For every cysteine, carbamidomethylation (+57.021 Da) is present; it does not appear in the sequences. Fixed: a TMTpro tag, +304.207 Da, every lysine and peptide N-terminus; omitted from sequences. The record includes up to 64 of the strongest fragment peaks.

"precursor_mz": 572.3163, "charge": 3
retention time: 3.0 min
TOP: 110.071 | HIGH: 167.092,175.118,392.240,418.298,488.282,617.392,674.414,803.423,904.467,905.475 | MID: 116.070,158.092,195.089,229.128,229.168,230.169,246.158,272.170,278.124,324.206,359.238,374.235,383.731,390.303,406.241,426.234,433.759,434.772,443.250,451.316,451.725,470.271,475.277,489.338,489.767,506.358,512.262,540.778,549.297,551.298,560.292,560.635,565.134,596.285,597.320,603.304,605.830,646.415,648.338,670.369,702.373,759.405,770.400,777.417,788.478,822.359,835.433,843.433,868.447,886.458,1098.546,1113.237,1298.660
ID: LAQGHTTVDELAR 99%
Elemental formula: C67[13C]7H124N20[15N]2O24; Theoretical neutral mass: 1713.9334 Da; Mass error: -3.7 ppm; Backbone bonds with an ion: 12 of 12; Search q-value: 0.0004; Protein: Plectin (PLEC, Q15149); Location: 2809-2821; Taxon: Homo sapiens; Neutral mass: 1713.927 Da; Stretches of unproven order: none
Peak labels: 175.118 is y1; 246.158 is y2; 359.238 is y3; 488.282 is y4; 603.304 is y5; 702.373 is y6; 803.423 is y7; 904.467 is y8; 1098.546 is y10; 418.298 is b1; 489.338 is b2; 617.392 is b3; 674.414 is b4; 406.241 is b5++; 158.092 is y1-NH3; 229.128 is y2-NH3; 470.271 is y4-H2O; 886.458 is y8-H2O; 512.262 is y9-H2O++; 540.778 is y10-H2O++; 605.830 is b9-NH3++; 390.303 is a1; 646.415 is a4; 167.092 is int GH-CO; 195.089 is int GH; 110.071 is H immonium; 905.475 is y8 iso1

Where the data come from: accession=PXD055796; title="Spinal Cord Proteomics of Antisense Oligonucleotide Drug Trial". Sample source (organism): Homo sapiens. The sample: run type: fraction series; material: spinal cord tissue; extract: high-pH reversed-phase peptide fraction; fraction: 62. Digestion of the proteins employed trypsin. Instrument: Orbitrap Astral (fragmentation by HCD).